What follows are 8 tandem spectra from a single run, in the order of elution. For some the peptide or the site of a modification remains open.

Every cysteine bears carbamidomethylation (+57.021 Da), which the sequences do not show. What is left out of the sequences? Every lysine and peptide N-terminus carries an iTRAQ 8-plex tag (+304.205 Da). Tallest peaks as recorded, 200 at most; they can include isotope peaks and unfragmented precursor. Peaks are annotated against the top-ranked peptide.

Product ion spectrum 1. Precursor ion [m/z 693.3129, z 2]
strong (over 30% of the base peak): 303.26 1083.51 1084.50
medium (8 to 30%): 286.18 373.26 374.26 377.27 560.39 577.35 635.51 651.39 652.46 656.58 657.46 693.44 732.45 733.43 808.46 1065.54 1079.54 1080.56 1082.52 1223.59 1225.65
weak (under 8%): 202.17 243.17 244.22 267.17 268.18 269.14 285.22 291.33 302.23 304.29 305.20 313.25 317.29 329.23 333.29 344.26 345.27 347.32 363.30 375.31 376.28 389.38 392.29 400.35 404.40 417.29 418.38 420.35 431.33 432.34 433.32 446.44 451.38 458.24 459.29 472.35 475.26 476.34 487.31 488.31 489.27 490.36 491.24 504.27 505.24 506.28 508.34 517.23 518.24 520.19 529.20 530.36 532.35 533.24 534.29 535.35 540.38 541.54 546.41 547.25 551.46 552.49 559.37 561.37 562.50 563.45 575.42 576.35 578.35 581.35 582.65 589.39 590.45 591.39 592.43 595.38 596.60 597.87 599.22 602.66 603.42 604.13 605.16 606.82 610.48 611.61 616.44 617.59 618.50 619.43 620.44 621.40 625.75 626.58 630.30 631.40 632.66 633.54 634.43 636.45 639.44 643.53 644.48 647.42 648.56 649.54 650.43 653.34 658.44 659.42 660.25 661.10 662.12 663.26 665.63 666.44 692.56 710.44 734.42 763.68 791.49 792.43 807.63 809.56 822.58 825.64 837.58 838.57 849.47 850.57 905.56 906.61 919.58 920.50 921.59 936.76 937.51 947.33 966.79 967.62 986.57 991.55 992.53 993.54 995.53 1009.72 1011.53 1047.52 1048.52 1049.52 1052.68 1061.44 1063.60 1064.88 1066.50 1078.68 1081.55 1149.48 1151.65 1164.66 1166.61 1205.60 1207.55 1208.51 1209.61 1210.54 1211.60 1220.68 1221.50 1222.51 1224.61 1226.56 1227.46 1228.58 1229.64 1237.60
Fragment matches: none made
Interpretation: unknown

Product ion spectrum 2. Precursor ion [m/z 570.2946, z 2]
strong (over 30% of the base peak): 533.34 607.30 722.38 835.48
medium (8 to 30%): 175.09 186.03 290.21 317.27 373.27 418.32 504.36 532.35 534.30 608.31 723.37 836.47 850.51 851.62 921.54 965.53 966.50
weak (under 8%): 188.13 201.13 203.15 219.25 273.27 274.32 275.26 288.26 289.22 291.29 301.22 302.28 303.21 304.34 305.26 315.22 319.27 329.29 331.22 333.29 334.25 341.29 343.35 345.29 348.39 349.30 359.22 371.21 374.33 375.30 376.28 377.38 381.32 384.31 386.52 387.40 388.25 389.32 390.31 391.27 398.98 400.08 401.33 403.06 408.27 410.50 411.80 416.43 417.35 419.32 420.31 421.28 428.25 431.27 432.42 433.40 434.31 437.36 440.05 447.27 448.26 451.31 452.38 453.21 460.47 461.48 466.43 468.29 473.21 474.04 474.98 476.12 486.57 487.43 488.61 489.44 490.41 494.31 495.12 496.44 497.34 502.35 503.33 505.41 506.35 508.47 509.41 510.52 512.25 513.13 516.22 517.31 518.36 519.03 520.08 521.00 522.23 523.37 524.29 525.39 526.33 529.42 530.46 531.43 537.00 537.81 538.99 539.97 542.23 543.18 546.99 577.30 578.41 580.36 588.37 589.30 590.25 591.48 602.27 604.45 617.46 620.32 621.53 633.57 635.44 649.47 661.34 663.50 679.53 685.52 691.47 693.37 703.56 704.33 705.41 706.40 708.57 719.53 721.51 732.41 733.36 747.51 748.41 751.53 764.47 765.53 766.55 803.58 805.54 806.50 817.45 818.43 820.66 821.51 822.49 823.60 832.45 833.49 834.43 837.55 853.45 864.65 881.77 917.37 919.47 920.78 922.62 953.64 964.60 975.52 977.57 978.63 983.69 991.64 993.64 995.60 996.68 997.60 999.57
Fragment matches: 175.09 y1+; 607.30 y5+; 533.34 b2+; 836.47 b5+; 965.53 b6+; 534.30 b2+ isotope; 608.31 y5+ isotope; 837.55 b5+ isotope; 966.50 b6+ isotope
Interpretation: DLSSEER - toss-up; or LDSSEER - long shot
The order of two neighbouring residues is in doubt.

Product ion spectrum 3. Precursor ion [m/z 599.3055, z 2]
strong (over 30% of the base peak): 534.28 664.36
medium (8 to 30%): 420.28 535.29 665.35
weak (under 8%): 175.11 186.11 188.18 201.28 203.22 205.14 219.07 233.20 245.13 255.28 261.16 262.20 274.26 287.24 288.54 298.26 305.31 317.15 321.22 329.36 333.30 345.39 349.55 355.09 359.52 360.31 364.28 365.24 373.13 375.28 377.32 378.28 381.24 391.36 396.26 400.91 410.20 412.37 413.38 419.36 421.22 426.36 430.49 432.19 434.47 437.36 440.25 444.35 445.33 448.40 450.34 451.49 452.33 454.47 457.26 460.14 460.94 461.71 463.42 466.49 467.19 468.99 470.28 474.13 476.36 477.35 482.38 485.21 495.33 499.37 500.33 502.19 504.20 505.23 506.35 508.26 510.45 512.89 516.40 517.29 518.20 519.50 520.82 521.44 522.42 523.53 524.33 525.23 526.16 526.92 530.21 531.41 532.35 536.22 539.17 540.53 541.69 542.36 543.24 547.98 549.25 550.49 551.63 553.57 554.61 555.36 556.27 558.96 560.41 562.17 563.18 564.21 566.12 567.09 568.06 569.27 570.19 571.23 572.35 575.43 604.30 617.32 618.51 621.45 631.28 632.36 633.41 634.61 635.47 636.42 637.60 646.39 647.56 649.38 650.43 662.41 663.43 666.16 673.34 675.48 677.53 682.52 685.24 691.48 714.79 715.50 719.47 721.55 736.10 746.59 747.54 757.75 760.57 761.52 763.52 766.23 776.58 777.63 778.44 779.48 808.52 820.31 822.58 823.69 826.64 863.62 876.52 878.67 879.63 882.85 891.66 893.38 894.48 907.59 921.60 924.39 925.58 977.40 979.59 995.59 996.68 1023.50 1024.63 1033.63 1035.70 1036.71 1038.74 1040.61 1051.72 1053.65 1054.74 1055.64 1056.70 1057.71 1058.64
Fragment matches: 534.28 y4+; 649.38 y5+; 778.44 y6+; 420.28 b1+; 549.25 b2+; 664.36 b3+; 924.39 b5+; 517.29 y4-NH3+; 421.22 b1+ isotope; 535.29 y4+ isotope; 650.43 y5+ isotope; 665.35 b3+ isotope; 779.48 y6+ isotope; 925.58 b5+ isotope
Interpretation: DEDPYVR - very likely
Calculated monoisotopic mass: 1196.5980 Da | Explained intensity: 70%

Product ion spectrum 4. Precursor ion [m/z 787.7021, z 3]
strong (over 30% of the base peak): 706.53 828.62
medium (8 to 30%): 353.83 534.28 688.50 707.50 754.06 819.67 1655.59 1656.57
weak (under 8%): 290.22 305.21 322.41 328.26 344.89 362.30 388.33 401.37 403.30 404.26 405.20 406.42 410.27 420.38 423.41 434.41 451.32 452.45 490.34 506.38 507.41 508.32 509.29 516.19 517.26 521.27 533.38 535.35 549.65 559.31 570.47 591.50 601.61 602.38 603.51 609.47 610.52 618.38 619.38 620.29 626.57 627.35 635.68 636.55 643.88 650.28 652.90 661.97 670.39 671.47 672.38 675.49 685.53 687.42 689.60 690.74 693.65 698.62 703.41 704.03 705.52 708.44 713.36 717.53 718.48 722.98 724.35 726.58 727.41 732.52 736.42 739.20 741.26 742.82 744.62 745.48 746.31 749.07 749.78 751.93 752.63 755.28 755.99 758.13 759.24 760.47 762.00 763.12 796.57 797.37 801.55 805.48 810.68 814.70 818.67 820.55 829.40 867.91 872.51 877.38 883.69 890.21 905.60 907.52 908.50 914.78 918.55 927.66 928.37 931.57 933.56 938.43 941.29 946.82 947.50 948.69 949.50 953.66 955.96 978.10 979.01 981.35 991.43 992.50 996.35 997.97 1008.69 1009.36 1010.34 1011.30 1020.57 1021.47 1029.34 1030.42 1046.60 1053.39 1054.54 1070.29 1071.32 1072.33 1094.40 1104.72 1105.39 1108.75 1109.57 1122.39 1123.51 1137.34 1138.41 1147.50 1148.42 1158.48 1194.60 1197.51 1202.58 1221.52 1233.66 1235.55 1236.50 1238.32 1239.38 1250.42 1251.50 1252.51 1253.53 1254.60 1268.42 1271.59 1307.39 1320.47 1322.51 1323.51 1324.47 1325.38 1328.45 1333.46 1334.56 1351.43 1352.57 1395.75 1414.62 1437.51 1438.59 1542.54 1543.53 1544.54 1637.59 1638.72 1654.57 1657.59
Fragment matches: none made
Interpretation: no peptide assigned

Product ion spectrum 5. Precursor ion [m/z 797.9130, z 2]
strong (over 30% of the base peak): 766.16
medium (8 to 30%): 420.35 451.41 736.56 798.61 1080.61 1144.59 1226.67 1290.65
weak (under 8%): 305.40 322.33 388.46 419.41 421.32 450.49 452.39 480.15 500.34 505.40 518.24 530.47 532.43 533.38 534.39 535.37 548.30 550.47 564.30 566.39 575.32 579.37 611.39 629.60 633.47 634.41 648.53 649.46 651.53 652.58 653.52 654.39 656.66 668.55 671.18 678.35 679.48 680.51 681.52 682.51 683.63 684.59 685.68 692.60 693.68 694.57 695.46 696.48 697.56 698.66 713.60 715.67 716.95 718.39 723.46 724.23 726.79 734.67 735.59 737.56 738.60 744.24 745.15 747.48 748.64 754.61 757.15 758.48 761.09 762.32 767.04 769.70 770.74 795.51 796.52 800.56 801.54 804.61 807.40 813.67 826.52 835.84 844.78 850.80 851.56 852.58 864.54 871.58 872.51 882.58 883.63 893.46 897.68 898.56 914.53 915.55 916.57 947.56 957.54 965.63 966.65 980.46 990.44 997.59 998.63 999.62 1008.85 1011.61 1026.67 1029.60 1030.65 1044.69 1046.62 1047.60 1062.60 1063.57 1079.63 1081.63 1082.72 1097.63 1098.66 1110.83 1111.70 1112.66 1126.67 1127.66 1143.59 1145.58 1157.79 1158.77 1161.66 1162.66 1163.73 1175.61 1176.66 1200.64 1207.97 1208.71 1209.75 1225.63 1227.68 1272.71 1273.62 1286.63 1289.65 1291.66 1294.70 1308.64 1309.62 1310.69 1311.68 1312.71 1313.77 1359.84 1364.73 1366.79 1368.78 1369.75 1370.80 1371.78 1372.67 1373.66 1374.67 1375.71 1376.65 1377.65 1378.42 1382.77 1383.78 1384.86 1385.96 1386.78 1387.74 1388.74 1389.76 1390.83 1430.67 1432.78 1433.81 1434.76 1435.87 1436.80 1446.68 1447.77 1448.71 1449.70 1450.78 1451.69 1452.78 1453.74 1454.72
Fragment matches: 451.41 y1+; 800.56 y4+; 915.55 y5+; 1062.60 y6+; 1175.61 y7+; 420.35 b1+; 533.38 b2+; 680.51 b3+; 795.51 b4+; 1144.59 b7+; 652.58 a3+; 421.32 b1+ isotope; 452.39 y1+ isotope; 534.39 b2+ isotope; 681.52 b3+ isotope; 796.52 b4+ isotope; 801.54 y4+ isotope; 916.57 y5+ isotope; 1063.57 y6+ isotope; 1145.58 b7+ isotope; 1176.66 y7+ isotope
Interpretation: DLFDSM(ox)DK - very likely
Calculated monoisotopic mass: 1593.8170 Da | Explained intensity: 26%

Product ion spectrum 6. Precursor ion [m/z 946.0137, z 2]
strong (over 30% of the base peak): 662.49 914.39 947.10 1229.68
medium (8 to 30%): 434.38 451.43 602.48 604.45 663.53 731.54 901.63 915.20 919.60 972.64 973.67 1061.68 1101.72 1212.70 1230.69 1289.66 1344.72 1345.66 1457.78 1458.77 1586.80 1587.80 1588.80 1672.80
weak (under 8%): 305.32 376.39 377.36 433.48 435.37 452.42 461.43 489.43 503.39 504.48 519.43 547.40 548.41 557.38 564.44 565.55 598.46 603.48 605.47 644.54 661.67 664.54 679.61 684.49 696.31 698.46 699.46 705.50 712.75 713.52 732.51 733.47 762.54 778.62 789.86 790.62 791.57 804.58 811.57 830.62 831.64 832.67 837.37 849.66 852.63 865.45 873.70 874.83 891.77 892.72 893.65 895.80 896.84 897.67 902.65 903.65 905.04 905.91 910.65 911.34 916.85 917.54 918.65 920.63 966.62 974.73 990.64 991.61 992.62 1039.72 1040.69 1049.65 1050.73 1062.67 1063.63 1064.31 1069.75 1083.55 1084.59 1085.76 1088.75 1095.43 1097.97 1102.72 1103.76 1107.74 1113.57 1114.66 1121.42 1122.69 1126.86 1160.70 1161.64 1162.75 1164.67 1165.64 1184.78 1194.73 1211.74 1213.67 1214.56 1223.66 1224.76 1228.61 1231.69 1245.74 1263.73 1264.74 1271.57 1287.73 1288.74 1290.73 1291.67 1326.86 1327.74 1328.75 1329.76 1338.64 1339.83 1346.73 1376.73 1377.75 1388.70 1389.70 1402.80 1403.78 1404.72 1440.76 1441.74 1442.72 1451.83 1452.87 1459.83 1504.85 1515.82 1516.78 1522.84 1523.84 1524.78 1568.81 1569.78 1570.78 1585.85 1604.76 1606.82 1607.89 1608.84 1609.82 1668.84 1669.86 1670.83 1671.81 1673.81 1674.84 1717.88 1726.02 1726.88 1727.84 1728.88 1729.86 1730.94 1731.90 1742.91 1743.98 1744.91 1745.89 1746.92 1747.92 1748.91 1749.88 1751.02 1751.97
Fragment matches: 503.39 y4+; 602.48 y5+; 731.54 y6+; 830.62 y7+; 901.63 y8+; 451.43 y8++; 1101.72 y10+; 1229.68 y11+; 1344.72 y12+; 1457.78 y13+; 434.38 b1+; 547.40 b2+; 662.49 b3+; 790.62 b4+; 919.60 b5+; 990.64 b6+; 1061.68 b7+; 1160.70 b8+; 1289.66 b9+; 713.52 y6-H2O+; 1211.74 y11-H2O+; 1212.70 y11-NH3+; 1327.74 y12-NH3+; 1440.76 y13-NH3+; 644.54 b3-H2O+; 1585.85 b12-H2O+; 1586.80 b12-NH3+; 519.43 a2+; 972.64 y9+ or b6-H2O+; 435.37 b1+ isotope; 504.48 y4+ isotope; 548.41 b2+ isotope; 603.48 y5+ isotope; 663.53 b3+ isotope; 732.51 y6+ isotope; 791.57 b4+ isotope; 831.64 y7+ isotope; 920.63 b5+ isotope; 991.61 b6+ isotope; 1062.67 b7+ isotope; 1102.72 y10+ isotope; 1161.64 b8+ isotope; 1213.67 y11-NH3+ isotope; 1230.69 y11+ isotope; 1290.73 b9+ isotope; 1328.75 y12-NH3+ isotope; 1345.66 y12+ isotope; 1441.74 y13-NH3+ isotope; 1458.77 y13+ isotope; 1587.80 b12-NH3+ isotope
Interpretation: EIDQEAAVEVSQLR - very likely
Calculated monoisotopic mass: 1890.0001 Da | Explained intensity: 45%

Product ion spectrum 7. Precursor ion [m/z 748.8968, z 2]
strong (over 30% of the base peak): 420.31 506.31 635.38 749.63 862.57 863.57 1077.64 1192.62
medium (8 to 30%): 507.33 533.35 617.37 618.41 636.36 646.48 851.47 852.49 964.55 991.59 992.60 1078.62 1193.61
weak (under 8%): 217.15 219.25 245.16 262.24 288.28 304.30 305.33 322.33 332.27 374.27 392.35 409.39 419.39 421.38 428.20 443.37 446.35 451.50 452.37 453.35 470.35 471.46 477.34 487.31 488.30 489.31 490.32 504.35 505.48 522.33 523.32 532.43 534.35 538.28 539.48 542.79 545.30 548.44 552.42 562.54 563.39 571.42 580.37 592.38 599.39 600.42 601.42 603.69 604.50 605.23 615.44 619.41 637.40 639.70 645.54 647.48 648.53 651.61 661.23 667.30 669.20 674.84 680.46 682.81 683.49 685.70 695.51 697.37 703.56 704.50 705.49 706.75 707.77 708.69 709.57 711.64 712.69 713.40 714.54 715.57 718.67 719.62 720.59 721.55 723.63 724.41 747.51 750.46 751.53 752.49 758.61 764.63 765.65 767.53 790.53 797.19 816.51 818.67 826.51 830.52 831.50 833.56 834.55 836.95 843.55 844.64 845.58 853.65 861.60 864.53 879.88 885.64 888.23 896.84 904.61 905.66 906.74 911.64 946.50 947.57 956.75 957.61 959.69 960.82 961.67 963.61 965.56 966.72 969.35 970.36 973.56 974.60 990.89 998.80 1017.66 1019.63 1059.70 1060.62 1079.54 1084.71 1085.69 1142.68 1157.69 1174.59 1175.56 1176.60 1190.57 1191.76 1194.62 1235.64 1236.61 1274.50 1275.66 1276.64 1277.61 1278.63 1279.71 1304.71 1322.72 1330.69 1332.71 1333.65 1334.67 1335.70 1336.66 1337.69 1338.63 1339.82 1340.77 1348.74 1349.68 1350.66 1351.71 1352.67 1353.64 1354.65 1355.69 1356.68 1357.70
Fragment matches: 506.31 y4+; 635.38 y5+; 851.47 y7+; 964.55 y8+; 1077.64 y9+; 420.31 b1+; 533.35 b2+; 646.48 b3+; 862.57 b5+; 991.59 b6+; 1235.64 b8+; 245.16 y2-NH3+; 488.30 y4-H2O+; 489.31 y4-NH3+; 617.37 y5-H2O+; 1059.70 y9-H2O+; 844.64 b5-H2O+; 973.56 b6-H2O+; 505.48 a2+; 963.61 a6+; 421.38 b1+ isotope; 490.32 y4-NH3+ isotope; 507.33 y4+ isotope; 534.35 b2+ isotope; 636.36 y5+ isotope; 647.48 b3+ isotope; 845.58 b5-H2O+ isotope; 852.49 y7+ isotope; 863.57 b5+ isotope; 965.56 y8+ isotope; 974.60 b6-H2O+ isotope; 992.60 b6+ isotope; 1060.62 y9-H2O+ isotope; 1078.62 y9+ isotope; 1236.61 b8+ isotope
Interpretation: DLLTDEPFSR - very likely
Calculated monoisotopic mass: 1495.7825 Da | Explained intensity: 61%

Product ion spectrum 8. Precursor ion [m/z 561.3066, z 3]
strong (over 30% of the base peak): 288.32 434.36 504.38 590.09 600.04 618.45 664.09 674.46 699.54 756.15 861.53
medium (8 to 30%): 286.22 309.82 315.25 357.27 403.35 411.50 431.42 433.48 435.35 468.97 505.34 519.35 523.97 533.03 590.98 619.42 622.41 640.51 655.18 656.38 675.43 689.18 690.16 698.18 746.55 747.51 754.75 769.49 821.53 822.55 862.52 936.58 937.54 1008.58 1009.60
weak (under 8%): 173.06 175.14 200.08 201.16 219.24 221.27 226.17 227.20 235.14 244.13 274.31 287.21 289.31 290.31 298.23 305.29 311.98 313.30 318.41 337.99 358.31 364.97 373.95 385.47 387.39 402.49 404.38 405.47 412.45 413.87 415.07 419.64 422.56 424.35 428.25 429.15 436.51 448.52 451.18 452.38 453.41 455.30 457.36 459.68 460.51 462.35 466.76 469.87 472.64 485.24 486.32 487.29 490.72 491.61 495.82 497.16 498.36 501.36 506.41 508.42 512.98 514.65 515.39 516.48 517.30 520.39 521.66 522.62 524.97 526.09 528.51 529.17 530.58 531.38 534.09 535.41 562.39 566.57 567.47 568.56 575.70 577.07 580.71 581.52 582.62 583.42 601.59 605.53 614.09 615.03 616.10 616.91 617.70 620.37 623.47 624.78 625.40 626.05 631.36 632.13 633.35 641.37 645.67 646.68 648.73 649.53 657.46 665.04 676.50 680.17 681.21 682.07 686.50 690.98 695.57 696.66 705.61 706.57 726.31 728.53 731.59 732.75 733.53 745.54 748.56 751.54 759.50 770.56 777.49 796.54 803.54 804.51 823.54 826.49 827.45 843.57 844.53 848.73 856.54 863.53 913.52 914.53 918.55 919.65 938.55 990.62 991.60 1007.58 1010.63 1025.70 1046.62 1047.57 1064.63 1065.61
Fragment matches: none made
Interpretation: none found

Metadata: Source species: Rattus rattus. Conditions of this sample: material: INS-1E insulinoma cells; strain: INS-1E. The proteins underwent trypsin digestion. Instrument: LTQ Orbitrap Velos (fragmentation by CID). Low-resolution MS/MS; allow 0.5 m/z on fragment masses.